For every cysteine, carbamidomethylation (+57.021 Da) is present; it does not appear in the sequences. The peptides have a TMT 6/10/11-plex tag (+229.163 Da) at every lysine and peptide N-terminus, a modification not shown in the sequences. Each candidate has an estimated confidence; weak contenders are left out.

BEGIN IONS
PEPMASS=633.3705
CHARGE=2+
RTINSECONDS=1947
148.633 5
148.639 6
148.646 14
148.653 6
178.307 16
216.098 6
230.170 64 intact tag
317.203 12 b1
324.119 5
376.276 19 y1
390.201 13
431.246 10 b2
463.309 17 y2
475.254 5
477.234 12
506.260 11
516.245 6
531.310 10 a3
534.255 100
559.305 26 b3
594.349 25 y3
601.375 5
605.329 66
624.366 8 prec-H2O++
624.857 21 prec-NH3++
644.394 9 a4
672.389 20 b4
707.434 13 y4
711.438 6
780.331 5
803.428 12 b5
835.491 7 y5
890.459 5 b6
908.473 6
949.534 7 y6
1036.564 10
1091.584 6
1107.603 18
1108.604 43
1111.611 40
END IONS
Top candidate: SNQIMSK (prob. 99%)
Formula: C48[13C]8H98N12[15N]2O16S; Theoretical neutral mass: 1264.7215 Da; Error: +3.9 ppm; Backbone bonds with an ion: 6 of 6; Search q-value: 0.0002; Precursor neutral mass: 1264.726 Da

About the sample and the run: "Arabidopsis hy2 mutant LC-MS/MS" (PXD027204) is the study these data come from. Material from Arabidopsis thaliana was analysed. Sample conditions: strain: Col-4; material: seedlings; genotype: wild type; medium: half-strength Murashige and Skoog, 1% sucrose, agar; fraction: 5. Enzyme: trypsin. Precursors were fragmented using HCD; instrument: Orbitrap Fusion Lumos.